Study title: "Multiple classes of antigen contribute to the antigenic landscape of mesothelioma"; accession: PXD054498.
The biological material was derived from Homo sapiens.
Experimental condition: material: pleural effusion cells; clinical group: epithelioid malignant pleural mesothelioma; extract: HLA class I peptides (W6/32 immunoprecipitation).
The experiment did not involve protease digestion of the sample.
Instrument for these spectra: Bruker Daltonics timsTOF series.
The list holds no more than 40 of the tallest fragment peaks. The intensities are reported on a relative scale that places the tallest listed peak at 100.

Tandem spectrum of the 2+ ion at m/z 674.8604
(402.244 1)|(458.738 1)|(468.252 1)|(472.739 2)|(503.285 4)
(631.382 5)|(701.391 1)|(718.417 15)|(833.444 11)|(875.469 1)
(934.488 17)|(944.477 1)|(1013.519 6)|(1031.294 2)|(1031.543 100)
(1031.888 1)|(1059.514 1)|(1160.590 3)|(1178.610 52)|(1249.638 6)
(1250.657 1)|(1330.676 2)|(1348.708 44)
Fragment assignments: y3 (402.244) | y5 (631.382) | y6-17 (701.391) | y6 (718.417) | y7 (833.444) | y8 (934.488) | y9 (1031.543) | y10-18 (1160.590) | y10 (1178.610) | y11 (1249.638) | y11 13C (1250.657) | prec (1348.708)
Suggested sequence: VAFPTDSKTVQR - 99%
Molecular formula: C59H97N17O19 | Monoisotopic mass: 1347.7147 Da | Error: -6.2 ppm | Matched intensity: 92% | Cleavages seen: 8 of 11 | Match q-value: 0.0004 | Organism: Homo sapiens | Neutral mass: 1347.706 Da